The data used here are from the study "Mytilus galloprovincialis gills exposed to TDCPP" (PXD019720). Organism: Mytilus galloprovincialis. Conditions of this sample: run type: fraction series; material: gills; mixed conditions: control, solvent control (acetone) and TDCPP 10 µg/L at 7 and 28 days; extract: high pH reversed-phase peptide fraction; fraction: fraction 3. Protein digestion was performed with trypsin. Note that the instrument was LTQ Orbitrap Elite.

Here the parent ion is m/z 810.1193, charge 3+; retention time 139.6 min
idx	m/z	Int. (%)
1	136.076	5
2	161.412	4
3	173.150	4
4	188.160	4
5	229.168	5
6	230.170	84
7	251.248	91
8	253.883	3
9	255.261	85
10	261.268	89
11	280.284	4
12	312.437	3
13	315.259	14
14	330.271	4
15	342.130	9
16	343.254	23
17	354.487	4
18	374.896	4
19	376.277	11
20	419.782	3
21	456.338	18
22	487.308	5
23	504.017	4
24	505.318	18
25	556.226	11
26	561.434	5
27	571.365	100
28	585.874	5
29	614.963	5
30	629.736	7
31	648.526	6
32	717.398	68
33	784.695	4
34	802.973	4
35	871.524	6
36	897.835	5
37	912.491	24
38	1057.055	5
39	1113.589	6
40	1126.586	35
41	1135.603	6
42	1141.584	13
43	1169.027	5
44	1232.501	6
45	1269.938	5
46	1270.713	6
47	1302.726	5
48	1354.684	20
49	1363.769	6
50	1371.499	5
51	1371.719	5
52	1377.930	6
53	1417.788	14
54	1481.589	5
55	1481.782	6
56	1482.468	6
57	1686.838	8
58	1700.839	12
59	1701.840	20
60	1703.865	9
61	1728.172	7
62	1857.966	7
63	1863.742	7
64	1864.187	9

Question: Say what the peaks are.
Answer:
* 376.28 = y1 +K(tmt)
* 505.32 = y2 +E
* 717.40 = y4 +PD
* 1417.79 = y8
* 1857.97 = y12
* 343.25 = b1 +(tmt)-L
* 456.34 = b2 +L
* 571.37 = b3 +D
* 912.49 = b6 +PED
* 1126.59 = b8 +VD
* 1354.68 = b10 +VE
* 487.31 = y2-H2O
* 315.26 = a1
* 342.13 = DPE internal
* 556.23 = PEDVD internal
* 230.17 = tag ion

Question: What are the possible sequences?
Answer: (tmt)-LLDPEDVDVEK(tmt)PDEK(tmt) (confident)

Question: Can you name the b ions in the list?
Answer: b1, b2, b3, b6, b8 and b10.